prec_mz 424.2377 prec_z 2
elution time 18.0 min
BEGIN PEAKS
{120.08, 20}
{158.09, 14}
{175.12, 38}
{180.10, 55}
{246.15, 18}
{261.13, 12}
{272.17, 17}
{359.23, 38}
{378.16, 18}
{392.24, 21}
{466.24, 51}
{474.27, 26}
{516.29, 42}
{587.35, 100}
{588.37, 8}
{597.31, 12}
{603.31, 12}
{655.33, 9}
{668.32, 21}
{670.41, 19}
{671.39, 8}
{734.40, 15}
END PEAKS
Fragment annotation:
158.09  y1-NH3
175.12  y1
246.15  y2
261.13  b2
359.23  y3
392.24  precursor-CH4SO++
474.27  y4
587.35  y5
655.33  b6-H2O
734.40  y6
Possible sequences:
1. LM(ox)LDIAR (prob. 0.80)
2. M(ox)LLDALR (prob. 0.20)

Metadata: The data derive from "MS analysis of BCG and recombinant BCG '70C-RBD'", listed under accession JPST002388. Experimental condition: organism: Mycobacterium bovis BCG; medium: Sauton medium; extract: SDS-PAGE gel band, in-gel trypsin digest. Cleaved with trypsin. Which instrument? TripleTOF 5600.